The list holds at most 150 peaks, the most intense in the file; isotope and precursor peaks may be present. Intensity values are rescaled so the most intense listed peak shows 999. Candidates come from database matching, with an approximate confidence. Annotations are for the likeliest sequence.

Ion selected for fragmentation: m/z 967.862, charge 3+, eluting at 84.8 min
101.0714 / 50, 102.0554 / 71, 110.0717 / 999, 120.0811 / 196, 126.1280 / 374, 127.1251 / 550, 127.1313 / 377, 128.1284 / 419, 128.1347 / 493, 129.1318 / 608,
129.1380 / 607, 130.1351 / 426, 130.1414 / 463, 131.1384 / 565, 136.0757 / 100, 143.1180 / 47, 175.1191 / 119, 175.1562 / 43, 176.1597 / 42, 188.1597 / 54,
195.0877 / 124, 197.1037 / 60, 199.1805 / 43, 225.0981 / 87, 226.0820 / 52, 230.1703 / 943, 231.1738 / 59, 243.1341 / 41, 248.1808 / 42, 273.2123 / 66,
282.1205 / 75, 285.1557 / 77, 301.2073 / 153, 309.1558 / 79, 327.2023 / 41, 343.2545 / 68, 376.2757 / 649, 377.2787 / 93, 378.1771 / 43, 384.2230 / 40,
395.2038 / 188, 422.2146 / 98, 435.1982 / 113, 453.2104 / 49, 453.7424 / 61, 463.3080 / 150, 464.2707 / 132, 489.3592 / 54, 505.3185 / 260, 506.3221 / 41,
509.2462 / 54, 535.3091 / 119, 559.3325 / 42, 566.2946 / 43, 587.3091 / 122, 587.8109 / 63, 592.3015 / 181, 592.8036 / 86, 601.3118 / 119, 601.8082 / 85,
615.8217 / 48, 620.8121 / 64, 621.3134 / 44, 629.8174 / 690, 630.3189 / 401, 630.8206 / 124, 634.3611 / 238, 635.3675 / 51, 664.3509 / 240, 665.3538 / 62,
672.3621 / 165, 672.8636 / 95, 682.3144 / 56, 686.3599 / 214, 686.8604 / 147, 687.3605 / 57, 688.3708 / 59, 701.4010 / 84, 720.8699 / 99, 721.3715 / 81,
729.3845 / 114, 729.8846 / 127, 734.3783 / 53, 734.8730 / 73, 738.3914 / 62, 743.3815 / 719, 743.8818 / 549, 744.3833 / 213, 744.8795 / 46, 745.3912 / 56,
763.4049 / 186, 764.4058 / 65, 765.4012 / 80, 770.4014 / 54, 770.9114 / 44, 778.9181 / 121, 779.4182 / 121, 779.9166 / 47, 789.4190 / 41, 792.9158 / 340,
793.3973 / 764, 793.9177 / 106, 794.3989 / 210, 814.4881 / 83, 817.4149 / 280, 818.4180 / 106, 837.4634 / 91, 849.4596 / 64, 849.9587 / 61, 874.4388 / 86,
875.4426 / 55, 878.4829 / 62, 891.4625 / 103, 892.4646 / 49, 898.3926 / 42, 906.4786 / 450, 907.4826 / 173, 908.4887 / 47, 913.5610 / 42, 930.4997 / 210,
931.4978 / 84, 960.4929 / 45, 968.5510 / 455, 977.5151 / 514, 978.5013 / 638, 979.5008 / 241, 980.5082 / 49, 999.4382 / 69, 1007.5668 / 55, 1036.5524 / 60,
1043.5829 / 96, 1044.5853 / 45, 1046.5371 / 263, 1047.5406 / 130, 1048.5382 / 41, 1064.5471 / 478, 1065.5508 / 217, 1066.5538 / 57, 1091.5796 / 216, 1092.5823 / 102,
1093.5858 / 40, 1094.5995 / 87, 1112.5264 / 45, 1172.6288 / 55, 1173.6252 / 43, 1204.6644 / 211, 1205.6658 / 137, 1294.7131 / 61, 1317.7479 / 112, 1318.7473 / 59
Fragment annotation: imm(Q) (101.0714) | imm(E) (102.0554) | imm(H) (110.0717) | tag reporter (126.1280) | tag reporter (127.1251) | tag reporter (127.1313) | tag reporter (128.1284) | tag reporter (128.1347) | tag reporter (129.1318) | tag reporter (129.1380) | tag reporter (130.1351) | tag reporter (130.1414) | tag reporter (131.1384) | imm(Y) (136.0757) | internal-HG (195.0877) | internal-SH-28 (197.1037) | internal-SH (225.0981) | tag ion (230.1703) | tag ion+i (231.1738) | internal-EL (243.1341) | a1 (273.2123) | internal-SHG (282.1205) | internal-GLN (285.1557) | b1 (301.2073) | internal-LNV (327.2023) | y1 (376.2757) | y1+i (377.2787) | internal-GLNV (384.2230) | internal-SHGL (395.2038) | internal-HGLN (422.2146) | b2 (464.2707) | y2 (505.3185) | y2+i (506.3221) | b3 (535.3091) | b9-18^2 (592.3015) | b9-18^2+i (592.8036) | b9^2 (601.3118) | b9^2+i (601.8082) | b10-18^2 (620.8121) | b10-18^2+i (621.3134) | b10^2 (629.8174) | b10^2+i (630.3189) | b10^2+2i (630.8206) | y3 (634.3611) | y3+i (635.3675) | b4 (664.3509) | b4+i (665.3538) | b11^2 (686.3599) | b11^2+i (686.8604) | b11^2+2i (687.3605) | b12-18^2 (734.3783) | b12-17^2 (734.8730) | b12^2 (743.3815) | b12^2+i (743.8818) | b12^2+2i (744.3833) | b12^2+3i (744.8795) | y4-18 (745.3912) | y4 (763.4049) | y4+i (764.4058) | a5 (765.4012) | b13^2 (792.9158) | b5 (793.3973) | b5+i (794.3989) | b14^2 (849.4596) | b14^2+i (849.9587) | y5-17 (874.4388) | y5-17+i (875.4426) | a6 (878.4829) | y5 (891.4625) | y5+i (892.4646) | b6 (906.4786) | b6+i (907.4826) | b6+2i (908.4887) | y6-18 (960.4929) | b7 (977.5151) | y6 (978.5013) | y6+i (979.5008) | y6+2i (980.5082) | a8 (1036.5524) | b8-18 (1046.5371) | b8-18+i (1047.5406) | b8-18+2i (1048.5382) | b8 (1064.5471) | b8+i (1065.5508) | b8+2i (1066.5538) | y7 (1091.5796) | y7+i (1092.5823) | y7+2i (1093.5858) | y8 (1204.6644) | y8+i (1205.6658) | y9 (1317.7479) | y9+i (1318.7473)
Top candidate: [TMT6plex]-AYAEELASHGLNVILISQEEEK[TMT6plex]
Confidence: 0.99
Formula: C123[13C]8H211N29[15N]2O42
Intensity explained: 80%
Bonds covered: 21 of 21
From protein: Inactive hydroxysteroid dehydrogenase-like protein 1 (Hsdl1, Q8BTX9)
Protein positions: 82-103
Observed mass: 2900.564 Da
Order not fixed by the main ion series: none

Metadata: Source species: Mus musculus. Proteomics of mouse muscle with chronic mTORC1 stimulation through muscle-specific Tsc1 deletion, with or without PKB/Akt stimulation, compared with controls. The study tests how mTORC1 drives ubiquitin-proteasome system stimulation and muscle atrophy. Digestion was done with trypsin. Instrument | Q Exactive HF.